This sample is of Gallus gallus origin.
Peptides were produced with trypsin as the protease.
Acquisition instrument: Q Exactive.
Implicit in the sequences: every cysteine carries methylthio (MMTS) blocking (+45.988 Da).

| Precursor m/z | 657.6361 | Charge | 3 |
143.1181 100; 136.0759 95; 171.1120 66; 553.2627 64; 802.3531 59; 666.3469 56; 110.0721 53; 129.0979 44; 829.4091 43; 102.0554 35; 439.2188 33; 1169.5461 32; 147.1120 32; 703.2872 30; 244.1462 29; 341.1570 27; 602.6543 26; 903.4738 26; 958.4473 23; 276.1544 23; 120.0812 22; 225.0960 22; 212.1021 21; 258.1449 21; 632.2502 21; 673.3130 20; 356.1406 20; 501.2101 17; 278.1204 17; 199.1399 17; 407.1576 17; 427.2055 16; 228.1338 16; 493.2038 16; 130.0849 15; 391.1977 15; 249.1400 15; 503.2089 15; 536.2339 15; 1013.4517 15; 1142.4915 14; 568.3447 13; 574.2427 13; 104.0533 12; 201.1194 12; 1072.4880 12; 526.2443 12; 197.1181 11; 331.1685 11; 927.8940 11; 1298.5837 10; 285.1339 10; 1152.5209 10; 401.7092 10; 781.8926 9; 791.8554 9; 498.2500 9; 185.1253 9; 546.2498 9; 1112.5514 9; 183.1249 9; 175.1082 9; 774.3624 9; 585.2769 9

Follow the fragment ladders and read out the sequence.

A precursor at m/z 657.6361 with charge 3+ means a neutral mass of 1969.886 Da.

y series, C-terminal end first, starting from the mass of water plus a proton (19.018):
y1 147.1120: +128.0942 = K
y2 276.1544: +129.0424 = E
y3 439.2188: +163.0644 = Y
y4 553.2627: +114.0439 = N
y5 666.3469: +113.0842 = L/I
y6 829.4091: +163.0622 = Y
y7 958.4473: +129.0382 = E
y8 1072.4880: +114.0407 = N
y9 1169.5461: +97.0581 = P
y10 1298.5837: +129.0376 = E
MH+ - last y ion: 672.31 = an open gap

b ions in order from the N-terminus, measured from a proton (1.007):
b2 171.1120: +170.1047 = maybe A + V, or G + L/I; order not shown
b? 526.2443: +355.1323 = an open gap
b? 673.3130: +147.0687 = F
b? 802.3531: +129.0401 = E
b? 1013.4517: +211.0986 = maybe N + P; order not shown
b? 1142.4915: +129.0398 = E

Together the steps give {170.1047}{355.1323}FEPNEYLNYEK, with each open stretch written as its mass. Mass does not tell L from I, so L stands for either.

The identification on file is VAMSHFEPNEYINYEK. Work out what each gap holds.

170.1047: VA, 170.106 by calculation
355.1323: MSH, 355.131 by calculation
Whole peptide: calculated 1969.888 Da, measured 1969.886.

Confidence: 99%
Labelled peaks: 143.1181 = a2; 136.0759 = imm Y; 171.1120 = b2; 553.2627 = y4; 802.3531 = b7; 666.3469 = y5; 110.0721 = imm H; 829.4091 = y6; 102.0554 = imm E; 439.2188 = y3; 1169.5461 = y9; 147.1120 = y1; 958.4473 = y7; 276.1544 = y2; 120.0812 = imm F; 225.0960 = internal SH; 212.1021 = internal PN; 258.1449 = y2-H2O; 673.3130 = b6; 356.1406 = internal MSH; 501.2101 = internal SHFE; 407.1576 = internal NEY; 228.1338 = internal IN; 130.0849 = y1-NH3; 391.1977 = internal YIN; 503.2089 = internal MSHF; 536.2339 = y4-NH3; 1013.4517 = b9; 1142.4915 = b10; 104.0533 = imm M; 1072.4880 = y8; 526.2443 = b5; 927.8940 = y15-NH3 2+; 1298.5837 = y10; 285.1339 = internal HF; 1152.5209 = y9-NH3; 791.8554 = y12 2+; 498.2500 = a5; 774.3624 = a7; 585.2769 = y9 2+